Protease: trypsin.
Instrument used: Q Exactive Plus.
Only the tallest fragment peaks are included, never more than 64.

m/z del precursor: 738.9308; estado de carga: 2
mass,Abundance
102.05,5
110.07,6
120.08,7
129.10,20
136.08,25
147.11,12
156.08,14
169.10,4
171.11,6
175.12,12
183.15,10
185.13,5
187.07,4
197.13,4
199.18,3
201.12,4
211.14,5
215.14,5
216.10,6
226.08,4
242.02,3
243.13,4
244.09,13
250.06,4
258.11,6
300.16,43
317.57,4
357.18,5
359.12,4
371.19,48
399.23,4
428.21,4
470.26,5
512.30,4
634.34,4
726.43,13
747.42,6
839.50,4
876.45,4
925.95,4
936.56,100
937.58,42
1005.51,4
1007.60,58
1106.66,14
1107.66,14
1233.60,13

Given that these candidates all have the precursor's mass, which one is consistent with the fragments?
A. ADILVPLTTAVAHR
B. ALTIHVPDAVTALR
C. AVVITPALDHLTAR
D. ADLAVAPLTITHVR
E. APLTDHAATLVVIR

Answer: D (ADLAVAPLTITHVR). Totals of matched b and y ions: 3 for A, 2 for B, 2 for C, 11 for D and 2 for E.

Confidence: 0.99
Identified fragments:
mz,ion
175.12,y1
512.30,y4
726.43,y6
839.50,y7
936.56,y8
1007.60,y9
1106.66,y10
187.07,b2
300.16,b3
371.19,b4
470.26,b5
169.10,int AP
171.11,int AV
183.15,int PL-CO
185.13,int LA
197.13,int LT-H2O
211.14,int PL
215.14,int LT
110.07,immonium H
1107.66,y10 M+1